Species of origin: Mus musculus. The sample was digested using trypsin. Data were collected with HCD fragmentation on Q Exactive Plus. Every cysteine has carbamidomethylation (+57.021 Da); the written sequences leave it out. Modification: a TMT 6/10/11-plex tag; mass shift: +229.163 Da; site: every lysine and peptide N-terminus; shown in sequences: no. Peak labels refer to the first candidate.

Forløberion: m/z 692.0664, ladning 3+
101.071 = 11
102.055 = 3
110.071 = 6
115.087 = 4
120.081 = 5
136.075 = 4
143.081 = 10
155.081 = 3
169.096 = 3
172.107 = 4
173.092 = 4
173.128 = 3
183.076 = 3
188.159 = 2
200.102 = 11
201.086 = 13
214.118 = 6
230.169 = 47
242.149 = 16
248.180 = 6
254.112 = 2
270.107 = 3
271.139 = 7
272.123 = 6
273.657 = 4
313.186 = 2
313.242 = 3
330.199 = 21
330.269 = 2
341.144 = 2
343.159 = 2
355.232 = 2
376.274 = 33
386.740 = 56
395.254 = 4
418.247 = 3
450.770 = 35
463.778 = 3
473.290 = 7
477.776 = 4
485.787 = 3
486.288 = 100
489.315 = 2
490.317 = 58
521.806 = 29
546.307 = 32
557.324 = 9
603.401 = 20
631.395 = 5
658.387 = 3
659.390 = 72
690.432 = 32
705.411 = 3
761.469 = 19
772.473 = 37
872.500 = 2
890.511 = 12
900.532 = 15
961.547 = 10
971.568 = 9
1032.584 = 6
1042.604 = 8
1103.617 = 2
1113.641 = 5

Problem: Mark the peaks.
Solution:
mz,ion
101.07,imm(Q)
102.06,imm(E)
115.09,int AA-CO
143.08,int AA
172.11,int QA-CO
173.09,int AE-CO
183.08,int AE-H2O
200.10,int QA
201.09,int AE
214.12,int AAA
230.17,intact tag
242.15,int QL
254.11,int AAE-H2O
271.14,int QAA
272.12,int AAE
313.19,int LQA
343.16,int AAAE
355.23,int QLL
376.27,y(1)
418.25,b(2)
473.29,y(2)-NH3
490.32,y(2)
546.31,b(3)
603.40,y(3)
631.40,a(4)
659.39,b(4)
690.43,y(4)
761.47,y(5)
772.47,b(5)
872.50,y(6)-H2O
890.51,y(6)
900.53,b(6)
961.55,y(7)
971.57,b(7)
1032.58,y(8)
1042.60,b(8)
1103.62,y(9)
1113.64,b(9)

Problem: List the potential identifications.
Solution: STQLLQAAAAEASLNK, near certain, 99%

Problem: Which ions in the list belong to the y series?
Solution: y1, y2, y3, y4, y5, y6, y7, y8 and y9.

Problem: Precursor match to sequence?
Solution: The expected m/z is 692.0685, making the error -3.0 ppm.

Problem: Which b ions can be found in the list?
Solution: b2, b3, b4, b5, b6, b7, b8 and b9.